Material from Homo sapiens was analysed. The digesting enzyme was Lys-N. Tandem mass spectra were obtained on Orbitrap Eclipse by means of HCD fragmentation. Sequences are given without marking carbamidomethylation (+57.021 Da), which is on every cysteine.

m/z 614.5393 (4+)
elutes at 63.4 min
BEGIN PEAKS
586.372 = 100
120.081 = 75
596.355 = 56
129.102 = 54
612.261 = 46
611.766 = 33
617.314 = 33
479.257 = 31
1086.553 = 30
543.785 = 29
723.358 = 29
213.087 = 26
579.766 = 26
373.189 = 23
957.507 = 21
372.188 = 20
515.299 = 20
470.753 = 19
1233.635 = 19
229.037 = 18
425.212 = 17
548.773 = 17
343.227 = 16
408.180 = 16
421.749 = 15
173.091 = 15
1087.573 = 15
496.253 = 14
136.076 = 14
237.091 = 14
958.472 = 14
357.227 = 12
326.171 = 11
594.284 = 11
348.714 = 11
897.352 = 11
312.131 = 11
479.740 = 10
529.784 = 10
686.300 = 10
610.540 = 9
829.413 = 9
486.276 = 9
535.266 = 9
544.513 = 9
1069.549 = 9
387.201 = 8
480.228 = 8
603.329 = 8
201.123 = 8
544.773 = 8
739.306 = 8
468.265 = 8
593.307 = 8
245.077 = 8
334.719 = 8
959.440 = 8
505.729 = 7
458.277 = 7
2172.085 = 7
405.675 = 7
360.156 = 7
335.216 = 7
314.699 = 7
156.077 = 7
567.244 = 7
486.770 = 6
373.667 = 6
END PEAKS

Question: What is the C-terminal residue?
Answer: A (alanine).

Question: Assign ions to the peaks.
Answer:
* 237.091 = y(2) +M[+15.9949]A
* 739.306 = y(6)
* 405.675 = y(7)++ +A
* 897.352 = y(8) +S
* 505.729 = y(9)++ +L
* 611.766 = y(11)++ +PD
* 408.180 = y(11)+++
* 357.227 = b(6)++
* 421.749 = b(7)++ +E
* 957.507 = b(8) +D
* 479.257 = b(8)++
* 1086.553 = b(9) +E
* 543.785 = b(9)++
* 1233.635 = b(10) +F
* 617.314 = b(10)++
* 723.358 = b(12)++ +PD
* 173.091 = y(2)-CH4SO
* 373.667 = y(7)-CH4SO++
* 579.766 = y(11)-CH4SO++
* 348.714 = b(6)-NH3++
* 470.753 = b(8)-NH3++
* 1069.549 = b(9)-NH3
* 535.266 = b(9)-NH3++
* 326.171 = int. PDL
* 360.156 = int. FPD
* 120.081 = immonium F

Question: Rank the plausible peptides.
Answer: KLRFPAEDEFPDLSAHNNHM[+15.9949]A (confident)

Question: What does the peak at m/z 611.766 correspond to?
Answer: m/z 611.766: y(11)++, the last 11 residues (PDLSAHNNHMA), charge 2+.

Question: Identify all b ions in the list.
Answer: b6, b7, b8, b9, b10 and b12.